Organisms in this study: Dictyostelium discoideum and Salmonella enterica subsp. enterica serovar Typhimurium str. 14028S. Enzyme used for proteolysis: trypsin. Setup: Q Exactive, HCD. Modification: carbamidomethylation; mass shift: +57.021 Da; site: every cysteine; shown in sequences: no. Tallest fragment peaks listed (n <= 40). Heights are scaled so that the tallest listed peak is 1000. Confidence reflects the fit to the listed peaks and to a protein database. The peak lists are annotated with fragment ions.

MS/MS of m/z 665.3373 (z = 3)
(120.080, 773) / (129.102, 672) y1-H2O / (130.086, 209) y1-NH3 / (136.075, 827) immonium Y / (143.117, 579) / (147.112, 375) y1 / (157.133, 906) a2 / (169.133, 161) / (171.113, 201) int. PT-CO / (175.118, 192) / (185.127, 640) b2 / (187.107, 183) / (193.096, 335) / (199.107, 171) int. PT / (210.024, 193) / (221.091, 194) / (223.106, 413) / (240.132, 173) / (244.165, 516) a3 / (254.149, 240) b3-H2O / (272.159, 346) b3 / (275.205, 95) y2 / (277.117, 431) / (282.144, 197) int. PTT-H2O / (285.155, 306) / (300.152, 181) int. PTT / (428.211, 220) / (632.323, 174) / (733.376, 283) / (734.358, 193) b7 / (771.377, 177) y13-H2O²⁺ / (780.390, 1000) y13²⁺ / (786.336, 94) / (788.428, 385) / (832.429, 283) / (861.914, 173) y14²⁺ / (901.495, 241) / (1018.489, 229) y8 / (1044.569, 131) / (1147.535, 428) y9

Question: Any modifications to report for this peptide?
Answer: No modifications to list.

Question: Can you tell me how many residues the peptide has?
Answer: A total of 17 residues.

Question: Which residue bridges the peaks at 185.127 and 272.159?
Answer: For a gap of 87.032, the match is serine (S), with residue mass 87.032.

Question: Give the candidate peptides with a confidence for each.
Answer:
1. LASYPTTLEEDEQELKK	99%